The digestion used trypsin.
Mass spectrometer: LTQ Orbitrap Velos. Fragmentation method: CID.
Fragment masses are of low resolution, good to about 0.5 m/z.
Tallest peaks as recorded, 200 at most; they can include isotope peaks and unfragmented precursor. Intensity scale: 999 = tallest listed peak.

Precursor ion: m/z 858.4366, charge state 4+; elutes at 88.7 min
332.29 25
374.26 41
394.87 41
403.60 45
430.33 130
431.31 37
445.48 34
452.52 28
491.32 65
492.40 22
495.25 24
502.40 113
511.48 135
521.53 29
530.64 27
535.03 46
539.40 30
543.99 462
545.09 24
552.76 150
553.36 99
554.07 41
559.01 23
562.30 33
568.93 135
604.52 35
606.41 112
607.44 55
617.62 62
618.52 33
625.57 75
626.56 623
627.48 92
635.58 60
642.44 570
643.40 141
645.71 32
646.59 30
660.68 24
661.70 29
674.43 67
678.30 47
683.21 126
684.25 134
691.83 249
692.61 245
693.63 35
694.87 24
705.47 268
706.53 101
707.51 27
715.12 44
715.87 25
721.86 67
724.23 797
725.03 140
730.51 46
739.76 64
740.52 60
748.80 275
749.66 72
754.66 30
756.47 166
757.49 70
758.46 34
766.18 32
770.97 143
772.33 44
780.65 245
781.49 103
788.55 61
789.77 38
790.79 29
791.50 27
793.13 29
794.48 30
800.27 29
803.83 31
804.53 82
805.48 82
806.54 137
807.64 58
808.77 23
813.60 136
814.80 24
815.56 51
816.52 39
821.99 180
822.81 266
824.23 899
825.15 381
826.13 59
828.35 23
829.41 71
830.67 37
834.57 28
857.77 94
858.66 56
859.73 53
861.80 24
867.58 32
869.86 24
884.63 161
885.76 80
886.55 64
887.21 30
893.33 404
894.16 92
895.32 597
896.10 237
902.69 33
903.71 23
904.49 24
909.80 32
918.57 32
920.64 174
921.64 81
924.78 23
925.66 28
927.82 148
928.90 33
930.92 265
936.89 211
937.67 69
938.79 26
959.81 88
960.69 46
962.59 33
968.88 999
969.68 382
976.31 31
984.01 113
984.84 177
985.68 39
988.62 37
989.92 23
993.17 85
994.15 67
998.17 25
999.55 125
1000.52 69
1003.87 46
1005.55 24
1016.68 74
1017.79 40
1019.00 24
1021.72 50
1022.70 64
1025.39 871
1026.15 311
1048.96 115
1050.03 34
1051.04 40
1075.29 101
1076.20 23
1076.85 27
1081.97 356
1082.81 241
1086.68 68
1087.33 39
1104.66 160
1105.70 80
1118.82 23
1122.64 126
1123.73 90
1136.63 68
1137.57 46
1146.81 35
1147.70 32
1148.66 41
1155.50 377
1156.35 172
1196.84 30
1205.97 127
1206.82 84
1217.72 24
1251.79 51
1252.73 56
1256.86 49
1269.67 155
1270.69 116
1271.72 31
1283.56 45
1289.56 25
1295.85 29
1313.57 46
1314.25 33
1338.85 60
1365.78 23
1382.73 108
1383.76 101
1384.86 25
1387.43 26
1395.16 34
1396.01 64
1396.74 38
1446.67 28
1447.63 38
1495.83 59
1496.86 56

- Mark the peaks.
  430.33 y4+, 431.31 y4+ 13C, 491.32 b2+, 492.40 b2+ 13C, 568.93 y10++, 606.41 b3+, 607.44 b3+ 13C, 642.44 y6+, 643.40 y6+ 13C, 705.47 b4+, 706.53 b4+ 13C, 724.23 y12++, 756.47 y7+, 757.49 y7+ 13C, 780.65 y13++, 806.54 b5+, 807.64 b5+ 13C, 824.23 y14++, 893.33 b14++, 895.32 y16++, 920.64 b6+, 921.64 b6+ 13C, 968.88 y17++, 984.01 b16-H2O++, 993.17 b16++, 999.55 y9+, 1000.52 y9+ 13C, 1025.39 y18++, 1081.97 y19++, 1104.66 b8-H2O+, 1105.70 b8-H2O+ 13C, 1122.64 b8+, 1123.73 b8+ 13C, 1136.63 y10+, 1137.57 y10+ 13C, 1155.50 y20++, 1205.97 y21++, 1269.67 b9+, 1270.69 b9+ 13C, 1283.56 y11+, 1382.73 b10+, 1383.76 b10+ 13C, 1446.67 y12+, 1495.83 b11+, 1496.86 b11+ 13C

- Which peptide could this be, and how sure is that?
  (itraq8)-SVDVTNTTFLLM(ox)AASIYFHDQNPDAALR, 0.99

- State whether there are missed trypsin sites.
  Missed cleavages: none.